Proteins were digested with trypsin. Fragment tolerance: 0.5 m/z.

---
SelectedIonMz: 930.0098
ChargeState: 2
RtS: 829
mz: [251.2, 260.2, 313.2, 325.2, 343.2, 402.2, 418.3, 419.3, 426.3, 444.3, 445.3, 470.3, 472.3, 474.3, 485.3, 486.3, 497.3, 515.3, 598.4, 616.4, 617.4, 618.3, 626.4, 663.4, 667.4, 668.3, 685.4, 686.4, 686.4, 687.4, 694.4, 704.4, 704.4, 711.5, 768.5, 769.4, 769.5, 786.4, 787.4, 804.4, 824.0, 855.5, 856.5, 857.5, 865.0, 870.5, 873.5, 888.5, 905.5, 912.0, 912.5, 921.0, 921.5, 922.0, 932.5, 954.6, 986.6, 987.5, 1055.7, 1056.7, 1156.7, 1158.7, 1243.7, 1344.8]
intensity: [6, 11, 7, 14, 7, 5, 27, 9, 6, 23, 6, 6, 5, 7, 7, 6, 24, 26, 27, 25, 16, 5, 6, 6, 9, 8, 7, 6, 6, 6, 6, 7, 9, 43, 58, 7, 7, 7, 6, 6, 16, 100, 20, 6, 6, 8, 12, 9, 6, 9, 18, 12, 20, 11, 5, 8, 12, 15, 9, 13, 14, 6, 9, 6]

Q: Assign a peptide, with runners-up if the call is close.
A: ITQTATSTTVSGPPVGTLK (confident, 99%)

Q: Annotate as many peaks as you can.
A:
y2 260.2
b3-H2O 325.2
y4 418.3
y4 iso1 419.3
b4-H2O 426.3
b4 444.3
b4 iso1 445.3
b5-H2O 497.3
b5 515.3
b6-H2O 598.4
b6 616.4
b7-H2O 685.4
y7-NH3 694.4
y7 711.5
y8 768.5
y8 iso1 769.4
b8-H2O 786.4
b8 804.4
y9 855.5
y9 iso1 856.5
y18^2+ 873.5
b9-NH3 888.5
b9 905.5
p-H2O^2+ 921.0
y10 954.6
b10-H2O 986.6
b10-NH3 987.5
y11 1055.7
y12 1156.7
y13 1243.7
y14 1344.8

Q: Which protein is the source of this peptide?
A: Pentafunctional AROM polypeptide (ARO1, P08566), residues 701 to 719.